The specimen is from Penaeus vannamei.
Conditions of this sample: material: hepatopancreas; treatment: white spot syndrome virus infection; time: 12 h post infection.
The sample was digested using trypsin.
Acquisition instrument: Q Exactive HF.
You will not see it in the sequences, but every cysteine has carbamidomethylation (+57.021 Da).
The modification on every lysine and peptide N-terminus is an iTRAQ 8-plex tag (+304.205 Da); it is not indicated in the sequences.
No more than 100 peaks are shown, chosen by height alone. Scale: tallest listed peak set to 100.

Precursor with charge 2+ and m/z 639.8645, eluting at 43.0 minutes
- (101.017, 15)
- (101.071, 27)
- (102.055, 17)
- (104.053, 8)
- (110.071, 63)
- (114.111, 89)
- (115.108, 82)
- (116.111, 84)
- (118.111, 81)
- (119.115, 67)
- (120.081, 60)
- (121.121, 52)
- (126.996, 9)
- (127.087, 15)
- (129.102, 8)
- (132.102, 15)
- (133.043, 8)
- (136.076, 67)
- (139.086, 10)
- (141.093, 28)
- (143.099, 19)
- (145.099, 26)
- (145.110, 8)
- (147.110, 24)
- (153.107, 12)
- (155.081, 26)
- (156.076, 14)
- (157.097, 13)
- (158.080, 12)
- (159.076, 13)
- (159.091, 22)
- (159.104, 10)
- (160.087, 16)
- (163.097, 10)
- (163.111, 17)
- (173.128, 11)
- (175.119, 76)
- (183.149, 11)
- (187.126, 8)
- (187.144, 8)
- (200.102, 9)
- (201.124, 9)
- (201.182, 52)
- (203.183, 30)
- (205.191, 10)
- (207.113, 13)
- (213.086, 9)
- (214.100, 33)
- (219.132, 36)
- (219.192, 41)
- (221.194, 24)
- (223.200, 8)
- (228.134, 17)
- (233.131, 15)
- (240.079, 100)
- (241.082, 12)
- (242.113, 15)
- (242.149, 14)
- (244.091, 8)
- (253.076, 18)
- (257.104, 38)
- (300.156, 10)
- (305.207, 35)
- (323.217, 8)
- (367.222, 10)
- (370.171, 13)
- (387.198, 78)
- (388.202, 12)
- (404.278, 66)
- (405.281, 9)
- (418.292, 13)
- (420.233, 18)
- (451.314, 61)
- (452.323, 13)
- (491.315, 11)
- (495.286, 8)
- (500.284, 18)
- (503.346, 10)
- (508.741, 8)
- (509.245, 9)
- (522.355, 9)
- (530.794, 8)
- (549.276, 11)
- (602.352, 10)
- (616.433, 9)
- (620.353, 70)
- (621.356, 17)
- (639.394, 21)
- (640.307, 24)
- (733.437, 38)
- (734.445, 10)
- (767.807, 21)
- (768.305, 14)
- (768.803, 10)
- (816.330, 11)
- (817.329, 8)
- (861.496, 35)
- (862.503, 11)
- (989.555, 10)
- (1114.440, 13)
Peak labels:
* 101.07 = Q immonium
* 102.06 = E immonium
* 114.11 = tag reporter
* 115.11 = tag reporter
* 116.11 = tag reporter
* 118.11 = tag reporter
* 119.12 = tag reporter
* 121.12 = tag reporter
* 132.10 = y1
* 201.12 = y2-H2O
* 219.13 = y2
* 404.28 = b1
* 405.28 = b1 M+1
* 491.32 = b2
* 620.35 = b3
* 621.36 = b3 M+1
* 733.44 = b4
* 734.45 = b4 M+1
* 861.50 = b5
* 862.50 = b5 M+1
* 989.56 = b6
Possible sequences:
1) VSELQQASL (99%)
Chemical formula: C48[13C]7H95N14[15N]O19
Intensity explained: 34%
Bonds covered: 8 of 8
Precursor neutral mass: 1277.714 Da
Specificity: one end was not made by the enzyme